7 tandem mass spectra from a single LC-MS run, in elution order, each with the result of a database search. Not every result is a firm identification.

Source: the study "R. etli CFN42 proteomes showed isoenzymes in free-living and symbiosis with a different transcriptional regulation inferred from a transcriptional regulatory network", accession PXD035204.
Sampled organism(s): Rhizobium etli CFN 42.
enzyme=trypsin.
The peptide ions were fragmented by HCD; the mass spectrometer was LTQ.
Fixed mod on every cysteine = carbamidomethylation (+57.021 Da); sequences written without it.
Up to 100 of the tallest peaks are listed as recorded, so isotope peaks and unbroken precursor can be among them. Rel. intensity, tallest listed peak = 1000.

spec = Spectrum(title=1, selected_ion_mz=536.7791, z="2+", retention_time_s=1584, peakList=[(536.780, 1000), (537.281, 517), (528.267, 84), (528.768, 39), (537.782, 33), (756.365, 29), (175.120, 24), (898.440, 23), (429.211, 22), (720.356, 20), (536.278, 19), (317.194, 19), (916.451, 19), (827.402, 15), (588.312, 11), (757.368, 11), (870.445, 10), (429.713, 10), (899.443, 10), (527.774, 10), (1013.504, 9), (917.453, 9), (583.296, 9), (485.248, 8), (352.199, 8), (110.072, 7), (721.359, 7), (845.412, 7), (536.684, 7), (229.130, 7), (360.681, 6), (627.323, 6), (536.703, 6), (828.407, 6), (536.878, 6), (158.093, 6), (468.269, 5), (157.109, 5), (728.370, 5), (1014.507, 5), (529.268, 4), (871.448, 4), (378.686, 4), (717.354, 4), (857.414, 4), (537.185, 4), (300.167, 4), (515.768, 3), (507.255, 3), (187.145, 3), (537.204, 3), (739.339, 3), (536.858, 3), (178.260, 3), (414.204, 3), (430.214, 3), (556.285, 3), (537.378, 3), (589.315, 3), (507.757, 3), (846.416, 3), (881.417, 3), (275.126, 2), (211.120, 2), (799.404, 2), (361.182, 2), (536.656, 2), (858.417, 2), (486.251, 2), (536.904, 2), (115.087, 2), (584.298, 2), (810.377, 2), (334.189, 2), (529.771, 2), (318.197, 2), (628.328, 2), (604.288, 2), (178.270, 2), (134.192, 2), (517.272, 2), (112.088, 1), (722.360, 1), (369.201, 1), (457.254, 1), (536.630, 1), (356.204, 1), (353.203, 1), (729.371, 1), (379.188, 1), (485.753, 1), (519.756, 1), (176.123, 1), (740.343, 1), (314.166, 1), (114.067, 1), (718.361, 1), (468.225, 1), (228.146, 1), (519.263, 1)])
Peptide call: RAQEAAEAAR - almost certain, 99%
Precursor error: +1.4 ppm
Neutral mass: 1071.544 Da
Fragment assignments:
m/z 175.120: y1
m/z 317.194: y3
m/z 517.272: y5
m/z 588.312: y6
m/z 717.354: y7
m/z 845.412: y8
m/z 916.451: y9
m/z 228.146: b2
m/z 356.204: b3
m/z 485.248: b4
m/z 556.285: b5
m/z 627.323: b6
m/z 314.166: b6²⁺
m/z 756.365: b7
m/z 378.686: b7²⁺
m/z 827.402: b8
m/z 414.204: b8²⁺
m/z 898.440: b9
m/z 157.109: y1-H2O
m/z 158.093: y1-NH3
m/z 229.130: y2-NH3
m/z 300.167: y3-NH3
m/z 429.211: y4-NH3
m/z 211.120: b2-NH3
m/z 468.225: b4-NH3
m/z 739.339: b7-NH3
m/z 810.377: b8-NH3
m/z 881.417: b9-NH3
m/z 457.254: a4
m/z 728.370: a7
m/z 799.404: a8
m/z 870.445: a9
m/z 527.774: precursor-H2O²⁺
m/z 528.267: precursor-NH3²⁺
m/z 536.780: precursor²⁺
m/z 112.088: immonium R-NH3
m/z 176.123: y1 iso1
m/z 318.197: y3 iso1
m/z 379.188: b7²⁺ iso1
m/z 430.214: y4-NH3 iso1
m/z 486.251: b4 iso1
m/z 528.768: precursor-NH3²⁺ iso1
m/z 529.268: precursor-NH3²⁺ iso2
m/z 529.771: precursor-NH3²⁺ iso3
m/z 589.315: y6 iso1
m/z 628.328: b6 iso1
m/z 718.361: y7 iso1
m/z 729.371: a7 iso1
m/z 740.343: b7-NH3 iso1
m/z 757.368: b7 iso1
m/z 828.407: b8 iso1
m/z 846.416: y8 iso1
m/z 871.448: a9 iso1
m/z 899.443: b9 iso1
m/z 917.453: y9 iso1

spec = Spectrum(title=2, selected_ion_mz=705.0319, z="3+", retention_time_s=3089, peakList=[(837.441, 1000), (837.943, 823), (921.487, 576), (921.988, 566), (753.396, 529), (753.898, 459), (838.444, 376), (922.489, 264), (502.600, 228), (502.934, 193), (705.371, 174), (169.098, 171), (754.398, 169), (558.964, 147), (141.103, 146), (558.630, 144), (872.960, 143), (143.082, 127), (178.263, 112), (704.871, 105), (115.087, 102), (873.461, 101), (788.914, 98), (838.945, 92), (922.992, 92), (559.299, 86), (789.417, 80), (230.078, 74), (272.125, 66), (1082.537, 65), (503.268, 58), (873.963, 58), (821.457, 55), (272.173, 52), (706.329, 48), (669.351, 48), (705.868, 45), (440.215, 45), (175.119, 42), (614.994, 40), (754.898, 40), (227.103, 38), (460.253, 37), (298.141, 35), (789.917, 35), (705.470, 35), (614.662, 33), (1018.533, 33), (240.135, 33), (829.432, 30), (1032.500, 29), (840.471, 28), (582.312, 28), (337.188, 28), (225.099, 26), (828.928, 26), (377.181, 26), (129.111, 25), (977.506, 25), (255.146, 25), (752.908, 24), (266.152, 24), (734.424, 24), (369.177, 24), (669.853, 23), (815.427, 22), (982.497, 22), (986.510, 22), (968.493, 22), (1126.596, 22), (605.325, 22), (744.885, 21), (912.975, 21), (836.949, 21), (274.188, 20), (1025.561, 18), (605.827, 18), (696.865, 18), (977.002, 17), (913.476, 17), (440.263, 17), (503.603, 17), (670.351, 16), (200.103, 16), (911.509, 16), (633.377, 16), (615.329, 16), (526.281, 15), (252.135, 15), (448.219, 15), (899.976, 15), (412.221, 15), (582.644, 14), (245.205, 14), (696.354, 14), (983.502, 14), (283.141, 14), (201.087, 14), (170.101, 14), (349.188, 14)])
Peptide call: AAEPAPAPAQARPQQ[Deamidated]STPAPR - about even, 50% or AAEPAPAPAQARPQ[Deamidated]QSTPAPR - about even, 45%
The peaks do not settle the modification site.
Neutral mass: 2112.074 Da
Fragment assignments (first sequence):
m/z 175.119: y1
m/z 272.173: y2
m/z 440.263: y4
m/z 982.497: y9
m/z 605.325: y11²⁺
m/z 669.351: y12²⁺
m/z 753.396: y14²⁺
m/z 788.914: y15²⁺
m/z 837.441: y16²⁺
m/z 872.960: y17²⁺
m/z 921.487: y18²⁺
m/z 614.662: y18³⁺
m/z 143.082: b2
m/z 272.125: b3
m/z 369.177: b4
m/z 440.215: b5
m/z 255.146: y2-NH3
m/z 696.354: y13-NH3²⁺
m/z 744.885: y14-NH3²⁺
m/z 828.928: y16-NH3²⁺
m/z 912.975: y18-NH3²⁺
m/z 977.002: y19-H2O²⁺
m/z 115.087: a2
m/z 412.221: a5
m/z 141.103: internal PA-CO
m/z 169.098: internal PA
m/z 200.103: internal AQ
m/z 201.087: internal AE
m/z 227.103: internal EP
m/z 240.135: internal APA
m/z 266.152: internal PAP
m/z 298.141: internal AEP
m/z 337.188: internal PAPA
m/z 170.101: internal PA iso1
m/z 605.827: y11²⁺ iso1
m/z 614.994: y18³⁺ iso1
m/z 615.329: y18³⁺ iso2
m/z 669.853: y12²⁺ iso1
m/z 670.351: y12²⁺ iso2
m/z 753.898: y14²⁺ iso1
m/z 754.398: y14²⁺ iso2
m/z 754.898: y14²⁺ iso3
m/z 789.417: y15²⁺ iso1
m/z 789.917: y15²⁺ iso2
m/z 829.432: y16-NH3²⁺ iso1
m/z 837.943: y16²⁺ iso1
m/z 838.444: y16²⁺ iso2
m/z 838.945: y16²⁺ iso3
m/z 873.461: y17²⁺ iso1
m/z 873.963: y17²⁺ iso2
m/z 913.476: y18-NH3²⁺ iso1
m/z 921.988: y18²⁺ iso1
m/z 922.489: y18²⁺ iso2
m/z 922.992: y18²⁺ iso3
m/z 977.506: y19-H2O²⁺ iso1
m/z 983.502: y9 iso1

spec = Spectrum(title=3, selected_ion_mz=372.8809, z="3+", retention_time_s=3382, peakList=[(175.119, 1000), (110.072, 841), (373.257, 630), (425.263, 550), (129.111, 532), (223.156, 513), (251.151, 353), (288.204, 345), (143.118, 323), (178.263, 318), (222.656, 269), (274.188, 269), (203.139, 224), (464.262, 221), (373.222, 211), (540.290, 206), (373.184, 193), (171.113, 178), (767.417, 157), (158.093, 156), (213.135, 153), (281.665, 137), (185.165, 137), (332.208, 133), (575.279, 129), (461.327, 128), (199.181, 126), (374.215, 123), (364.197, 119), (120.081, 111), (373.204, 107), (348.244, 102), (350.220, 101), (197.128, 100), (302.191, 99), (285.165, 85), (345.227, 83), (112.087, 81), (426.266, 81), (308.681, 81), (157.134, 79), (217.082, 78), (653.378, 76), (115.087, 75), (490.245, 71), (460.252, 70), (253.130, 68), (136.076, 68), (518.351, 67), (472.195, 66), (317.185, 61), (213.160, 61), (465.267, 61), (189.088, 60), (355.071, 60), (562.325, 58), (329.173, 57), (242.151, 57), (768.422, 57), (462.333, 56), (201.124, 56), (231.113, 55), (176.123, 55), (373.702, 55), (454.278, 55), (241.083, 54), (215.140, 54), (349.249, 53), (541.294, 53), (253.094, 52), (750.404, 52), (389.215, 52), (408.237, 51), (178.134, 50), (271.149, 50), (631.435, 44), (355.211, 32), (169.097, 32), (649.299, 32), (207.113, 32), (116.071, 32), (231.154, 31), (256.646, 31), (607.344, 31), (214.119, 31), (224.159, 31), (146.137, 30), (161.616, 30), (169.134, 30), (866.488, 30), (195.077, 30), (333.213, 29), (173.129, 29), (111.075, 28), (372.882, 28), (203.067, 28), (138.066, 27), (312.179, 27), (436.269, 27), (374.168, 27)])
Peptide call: HIVNLDHLR - almost certain, 99%
Precursor error: +0.8 ppm
Neutral mass: 1115.621 Da
Fragment assignments:
m/z 175.119: y1
m/z 288.204: y2
m/z 425.263: y3
m/z 213.135: y3²⁺
m/z 540.290: y4
m/z 653.378: y5
m/z 767.417: y6
m/z 866.488: y7
m/z 251.151: b2
m/z 350.220: b3
m/z 464.262: b4
m/z 158.093: y1-NH3
m/z 408.237: y3-NH3
m/z 332.208: b3-H2O
m/z 223.156: a2
m/z 436.269: a4
m/z 372.882: precursor³⁺
m/z 185.165: internal IV-CO
m/z 213.160: internal IV
m/z 214.119: internal VN
m/z 253.094: internal DH
m/z 110.072: immonium H
m/z 112.087: immonium R-NH3
m/z 111.075: immonium H iso1
m/z 176.123: y1 iso1
m/z 224.159: a2 iso1
m/z 333.213: b3-H2O iso1
m/z 426.266: y3 iso1
m/z 465.267: b4 iso1
m/z 541.294: y4 iso1
m/z 768.422: y6 iso1

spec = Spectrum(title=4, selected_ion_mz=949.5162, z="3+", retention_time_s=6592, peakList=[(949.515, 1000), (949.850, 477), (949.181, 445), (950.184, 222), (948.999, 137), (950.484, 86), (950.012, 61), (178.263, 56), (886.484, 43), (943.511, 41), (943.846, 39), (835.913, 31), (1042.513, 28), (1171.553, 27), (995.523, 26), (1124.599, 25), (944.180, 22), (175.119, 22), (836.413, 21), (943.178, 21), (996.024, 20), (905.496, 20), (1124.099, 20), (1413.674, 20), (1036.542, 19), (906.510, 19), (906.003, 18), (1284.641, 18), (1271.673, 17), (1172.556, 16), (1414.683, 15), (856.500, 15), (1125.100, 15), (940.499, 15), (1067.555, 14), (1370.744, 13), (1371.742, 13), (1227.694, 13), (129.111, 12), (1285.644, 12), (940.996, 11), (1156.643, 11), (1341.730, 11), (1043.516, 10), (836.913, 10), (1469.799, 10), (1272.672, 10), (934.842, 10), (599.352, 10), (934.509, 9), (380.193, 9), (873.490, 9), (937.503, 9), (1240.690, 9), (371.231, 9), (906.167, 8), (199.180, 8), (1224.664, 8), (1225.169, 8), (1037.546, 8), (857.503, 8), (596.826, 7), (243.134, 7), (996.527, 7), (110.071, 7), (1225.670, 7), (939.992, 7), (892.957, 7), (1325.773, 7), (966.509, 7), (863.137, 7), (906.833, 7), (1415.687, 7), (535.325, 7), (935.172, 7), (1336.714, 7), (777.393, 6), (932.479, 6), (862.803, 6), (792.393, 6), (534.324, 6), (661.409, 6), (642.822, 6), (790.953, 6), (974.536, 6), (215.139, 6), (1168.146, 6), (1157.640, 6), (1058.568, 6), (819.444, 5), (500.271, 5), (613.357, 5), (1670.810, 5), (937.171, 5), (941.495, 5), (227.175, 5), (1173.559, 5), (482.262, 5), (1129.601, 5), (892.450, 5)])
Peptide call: ELLSRPPQDRPTAIAAASDQQAIGALR as its M+1 isotope - highly likely, 90%
Neutral mass: 2845.527 Da (M+1 peak)
Fragment assignments:
m/z 175.119: y1
m/z 856.500: y8
m/z 1058.568: y10
m/z 1129.601: y11
m/z 1271.673: y13
m/z 905.496: y18²⁺
m/z 1124.099: y22²⁺
m/z 906.167: y26³⁺
m/z 243.134: b2
m/z 599.352: b5
m/z 1036.542: b9
m/z 596.826: b10²⁺
m/z 995.523: b19²⁺
m/z 215.139: a2
m/z 943.178: precursor-H2O³⁺
m/z 943.511: precursor-NH3³⁺
m/z 949.181: precursor³⁺
m/z 857.503: y8 iso1
m/z 906.003: y18²⁺ iso1
m/z 906.510: y18²⁺ iso2
m/z 943.846: precursor-NH3³⁺ iso1
m/z 944.180: precursor-NH3³⁺ iso2
m/z 949.515: precursor³⁺ iso1
m/z 949.850: precursor³⁺ iso2
m/z 950.184: precursor³⁺ iso3
m/z 996.024: b19²⁺ iso1
m/z 996.527: b19²⁺ iso2
m/z 1037.546: b9 iso1
m/z 1124.599: y22²⁺ iso1
m/z 1125.100: y22²⁺ iso2
m/z 1272.672: y13 iso1

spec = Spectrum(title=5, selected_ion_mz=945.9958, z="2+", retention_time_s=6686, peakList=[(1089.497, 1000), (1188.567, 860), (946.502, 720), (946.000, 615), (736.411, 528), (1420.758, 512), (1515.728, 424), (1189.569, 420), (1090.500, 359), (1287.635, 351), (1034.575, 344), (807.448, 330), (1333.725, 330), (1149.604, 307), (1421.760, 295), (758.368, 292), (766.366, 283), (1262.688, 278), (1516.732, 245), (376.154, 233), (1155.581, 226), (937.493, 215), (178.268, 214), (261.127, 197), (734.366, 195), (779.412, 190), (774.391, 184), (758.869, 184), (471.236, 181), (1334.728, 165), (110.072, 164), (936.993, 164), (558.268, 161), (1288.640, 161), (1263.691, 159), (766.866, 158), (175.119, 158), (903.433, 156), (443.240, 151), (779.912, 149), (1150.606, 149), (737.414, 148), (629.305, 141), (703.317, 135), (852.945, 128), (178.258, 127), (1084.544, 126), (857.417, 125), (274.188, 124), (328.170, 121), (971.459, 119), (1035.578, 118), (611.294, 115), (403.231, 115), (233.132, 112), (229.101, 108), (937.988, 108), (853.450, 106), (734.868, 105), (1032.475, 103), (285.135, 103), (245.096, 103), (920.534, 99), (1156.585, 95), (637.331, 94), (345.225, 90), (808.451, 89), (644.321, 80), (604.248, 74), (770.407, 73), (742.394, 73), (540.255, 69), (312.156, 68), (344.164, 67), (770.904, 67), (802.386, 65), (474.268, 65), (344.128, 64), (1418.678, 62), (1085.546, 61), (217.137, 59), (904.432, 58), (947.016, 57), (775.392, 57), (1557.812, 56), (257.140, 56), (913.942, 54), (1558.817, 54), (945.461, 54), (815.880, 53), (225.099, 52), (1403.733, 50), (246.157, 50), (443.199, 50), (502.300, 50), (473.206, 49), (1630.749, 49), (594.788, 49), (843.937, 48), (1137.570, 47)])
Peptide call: SVFHSALDNIAPHVEVR - almost certain, 99%
Precursor error: +1.2 ppm
Neutral mass: 1889.977 Da
Fragment assignments:
m/z 175.119: y1
m/z 274.188: y2
m/z 403.231: y3
m/z 502.300: y4
m/z 736.411: y6
m/z 807.448: y7
m/z 920.534: y8
m/z 1034.575: y9
m/z 1149.604: y10
m/z 1262.688: y11
m/z 1333.725: y12
m/z 1420.758: y13
m/z 1557.812: y14
m/z 779.412: y14²⁺
m/z 852.945: y15²⁺
m/z 471.236: b4
m/z 558.268: b5
m/z 629.305: b6
m/z 742.394: b7
m/z 857.417: b8
m/z 971.459: b9
m/z 1084.544: b10
m/z 1155.581: b11
m/z 1403.733: y13-NH3
m/z 770.407: y14-H2O²⁺
m/z 843.937: y15-H2O²⁺
m/z 540.255: b5-H2O
m/z 611.294: b6-H2O
m/z 1137.570: b11-H2O
m/z 443.240: a4
m/z 936.993: precursor-H2O²⁺
m/z 946.000: precursor²⁺
m/z 225.099: internal HS
m/z 257.140: internal FH-CO
m/z 285.135: internal FH
m/z 110.072: immonium H
m/z 737.414: y6 iso1
m/z 770.904: y14-H2O²⁺ iso1
m/z 779.912: y14²⁺ iso1
m/z 808.451: y7 iso1
m/z 853.450: y15²⁺ iso1
m/z 937.493: precursor-H2O²⁺ iso1
m/z 937.988: precursor-H2O²⁺ iso2
m/z 946.502: precursor²⁺ iso1
m/z 1035.578: y9 iso1
m/z 1085.546: b10 iso1
m/z 1150.606: y10 iso1
m/z 1156.585: b11 iso1
m/z 1263.691: y11 iso1
m/z 1334.728: y12 iso1
m/z 1421.760: y13 iso1
m/z 1558.817: y14 iso1

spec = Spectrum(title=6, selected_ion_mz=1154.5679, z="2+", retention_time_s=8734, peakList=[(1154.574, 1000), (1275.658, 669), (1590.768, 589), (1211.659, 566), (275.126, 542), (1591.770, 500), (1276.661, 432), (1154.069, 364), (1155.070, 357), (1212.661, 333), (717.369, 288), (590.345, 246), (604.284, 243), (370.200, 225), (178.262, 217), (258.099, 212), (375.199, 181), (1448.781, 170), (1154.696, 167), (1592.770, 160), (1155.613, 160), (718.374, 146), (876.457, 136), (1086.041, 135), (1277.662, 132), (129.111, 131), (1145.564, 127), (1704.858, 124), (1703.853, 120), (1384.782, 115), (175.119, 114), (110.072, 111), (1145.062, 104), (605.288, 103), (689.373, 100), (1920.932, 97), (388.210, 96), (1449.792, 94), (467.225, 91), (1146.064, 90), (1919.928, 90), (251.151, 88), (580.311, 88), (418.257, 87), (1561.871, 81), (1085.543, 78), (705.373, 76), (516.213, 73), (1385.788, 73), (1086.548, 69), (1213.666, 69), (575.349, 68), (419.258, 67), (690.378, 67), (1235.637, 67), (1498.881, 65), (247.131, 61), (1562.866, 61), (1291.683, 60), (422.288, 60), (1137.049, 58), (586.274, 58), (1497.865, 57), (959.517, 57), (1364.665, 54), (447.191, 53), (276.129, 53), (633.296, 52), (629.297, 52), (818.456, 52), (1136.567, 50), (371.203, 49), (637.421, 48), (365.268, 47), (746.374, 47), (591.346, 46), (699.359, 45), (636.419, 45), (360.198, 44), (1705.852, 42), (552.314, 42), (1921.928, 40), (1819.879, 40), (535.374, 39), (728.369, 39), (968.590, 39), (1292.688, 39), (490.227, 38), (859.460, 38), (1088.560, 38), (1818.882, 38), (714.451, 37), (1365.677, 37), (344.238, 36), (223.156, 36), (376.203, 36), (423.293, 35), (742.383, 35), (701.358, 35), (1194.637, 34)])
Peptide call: HHLTDIPEEFETAAIIDAER as its M+1 isotope - almost certain, 99%
Neutral mass: 2307.121 Da (M+1 peak)
Fragment assignments:
m/z 175.119: y1
m/z 375.199: y3
m/z 490.227: y4
m/z 959.517: y9
m/z 1088.560: y10
m/z 1235.637: y11
m/z 1364.665: y12
m/z 1590.768: y14
m/z 1703.853: y15
m/z 1818.882: y16
m/z 1919.928: y17
m/z 1085.543: y19²⁺
m/z 275.126: b2
m/z 388.210: b3
m/z 604.284: b5
m/z 717.369: b6
m/z 370.200: b3-H2O
m/z 586.274: b5-H2O
m/z 699.359: b6-H2O
m/z 247.131: a2
m/z 689.373: a6
m/z 1145.062: precursor-H2O²⁺
m/z 1154.069: precursor²⁺
m/z 467.225: internal HLTD
m/z 110.072: immonium H
m/z 276.129: b2 iso1
m/z 371.203: b3-H2O iso1
m/z 376.203: y3 iso1
m/z 605.288: b5 iso1
m/z 690.378: a6 iso1
m/z 718.374: b6 iso1
m/z 1086.041: y19²⁺ iso1
m/z 1086.548: y19²⁺ iso2
m/z 1145.564: precursor-H2O²⁺ iso1
m/z 1146.064: precursor-H2O²⁺ iso2
m/z 1154.574: precursor²⁺ iso1
m/z 1155.070: precursor²⁺ iso2
m/z 1365.677: y12 iso1
m/z 1591.770: y14 iso1
m/z 1592.770: y14 iso2
m/z 1704.858: y15 iso1
m/z 1705.852: y15 iso2
m/z 1819.879: y16 iso1
m/z 1920.932: y17 iso1
m/z 1921.928: y17 iso2

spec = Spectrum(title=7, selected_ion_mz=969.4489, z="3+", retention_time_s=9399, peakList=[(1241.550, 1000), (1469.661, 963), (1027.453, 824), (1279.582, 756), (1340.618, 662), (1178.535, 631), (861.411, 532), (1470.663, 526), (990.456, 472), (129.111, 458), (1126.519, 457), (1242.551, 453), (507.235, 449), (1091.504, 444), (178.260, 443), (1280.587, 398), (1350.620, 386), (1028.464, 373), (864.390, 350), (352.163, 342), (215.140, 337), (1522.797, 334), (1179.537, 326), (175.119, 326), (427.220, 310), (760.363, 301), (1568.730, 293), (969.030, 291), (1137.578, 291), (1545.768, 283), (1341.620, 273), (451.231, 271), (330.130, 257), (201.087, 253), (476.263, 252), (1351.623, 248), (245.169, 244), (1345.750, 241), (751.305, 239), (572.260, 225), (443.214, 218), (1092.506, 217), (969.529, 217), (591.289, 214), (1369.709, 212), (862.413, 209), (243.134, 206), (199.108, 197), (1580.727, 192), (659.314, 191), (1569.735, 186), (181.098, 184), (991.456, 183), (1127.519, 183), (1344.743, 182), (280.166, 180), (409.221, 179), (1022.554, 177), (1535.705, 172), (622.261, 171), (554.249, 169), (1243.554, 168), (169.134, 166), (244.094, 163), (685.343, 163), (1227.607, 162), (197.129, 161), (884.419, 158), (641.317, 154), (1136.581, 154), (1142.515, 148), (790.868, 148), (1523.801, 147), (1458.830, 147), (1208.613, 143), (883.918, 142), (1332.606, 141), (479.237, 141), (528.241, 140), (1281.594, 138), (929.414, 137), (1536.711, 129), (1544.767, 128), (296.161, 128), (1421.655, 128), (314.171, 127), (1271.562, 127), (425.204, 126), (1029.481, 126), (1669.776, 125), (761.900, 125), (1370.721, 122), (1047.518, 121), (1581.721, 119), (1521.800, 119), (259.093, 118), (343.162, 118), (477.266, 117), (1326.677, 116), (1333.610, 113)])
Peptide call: EIAEEIEDVGGEVNAATSTETTSYYAR as its M+1 isotope - almost certain, 99%
Neutral mass: 2905.325 Da (M+1 peak)
Fragment assignments:
m/z 175.119: y1
m/z 409.221: y3
m/z 659.314: y5
m/z 760.363: y6
m/z 861.411: y7
m/z 990.456: y8
m/z 1091.504: y9
m/z 1178.535: y10
m/z 1279.582: y11
m/z 1350.620: y12
m/z 1421.655: y13
m/z 1535.705: y14
m/z 243.134: b2
m/z 314.171: b3
m/z 443.214: b4
m/z 572.260: b5
m/z 685.343: b6
m/z 929.414: b8
m/z 1142.515: b11
m/z 1271.562: b12
m/z 1332.606: y12-H2O
m/z 296.161: b3-H2O
m/z 425.204: b4-H2O
m/z 554.249: b5-H2O
m/z 215.140: a2
m/z 244.094: internal GGE
m/z 330.130: internal AEE
m/z 343.162: internal EVN
m/z 862.413: y7 iso1
m/z 991.456: y8 iso1
m/z 1092.506: y9 iso1
m/z 1179.537: y10 iso1
m/z 1280.587: y11 iso1
m/z 1281.594: y11 iso2
m/z 1333.610: y12-H2O iso1
m/z 1351.623: y12 iso1
m/z 1536.711: y14 iso1